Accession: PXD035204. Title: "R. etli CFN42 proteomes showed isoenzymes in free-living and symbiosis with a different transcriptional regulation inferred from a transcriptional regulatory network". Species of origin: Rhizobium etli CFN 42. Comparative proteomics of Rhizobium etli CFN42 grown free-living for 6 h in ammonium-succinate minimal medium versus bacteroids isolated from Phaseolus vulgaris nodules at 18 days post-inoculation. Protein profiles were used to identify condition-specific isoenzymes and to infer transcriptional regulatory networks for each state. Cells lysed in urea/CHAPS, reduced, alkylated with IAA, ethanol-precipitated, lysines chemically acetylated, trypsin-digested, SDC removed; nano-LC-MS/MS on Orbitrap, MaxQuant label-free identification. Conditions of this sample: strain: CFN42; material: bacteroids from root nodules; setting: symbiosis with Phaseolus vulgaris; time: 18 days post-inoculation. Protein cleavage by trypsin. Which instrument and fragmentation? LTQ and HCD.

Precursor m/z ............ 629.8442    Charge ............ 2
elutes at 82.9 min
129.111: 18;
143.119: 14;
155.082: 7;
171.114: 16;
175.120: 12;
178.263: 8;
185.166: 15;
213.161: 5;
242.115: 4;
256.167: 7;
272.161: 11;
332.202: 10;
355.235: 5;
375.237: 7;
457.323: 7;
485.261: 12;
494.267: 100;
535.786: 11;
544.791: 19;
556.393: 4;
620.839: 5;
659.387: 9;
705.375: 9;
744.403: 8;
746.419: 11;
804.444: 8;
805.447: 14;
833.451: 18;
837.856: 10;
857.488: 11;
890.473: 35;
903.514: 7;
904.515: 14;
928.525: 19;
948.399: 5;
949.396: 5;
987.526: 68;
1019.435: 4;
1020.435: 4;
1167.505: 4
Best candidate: GLTPGSSGNISLR
Conf.: secure
Calculated monoisotopic mass: 1257.6677 Da; Explained intensity: 64%; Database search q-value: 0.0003; Species: Rhizobium etli; Stretches of unproven order: G1-L2, G8-I10, S11-L12
Interpreted peaks: 175.120 [y1]; 375.237 [y3]; 659.387 [y6]; 746.419 [y7]; 833.451 [y8]; 890.473 [y9]; 987.526 [y10]; 494.267 [y10++]; 544.791 [y11++]; 171.114 [b2]; 272.161 [b3]; 485.261 [y10-H2O++]; 535.786 [y11-H2O++]; 143.119 [a2]; 620.839 [precursor-H2O++]; 155.082 [internal PG]; 242.115 [internal PGS]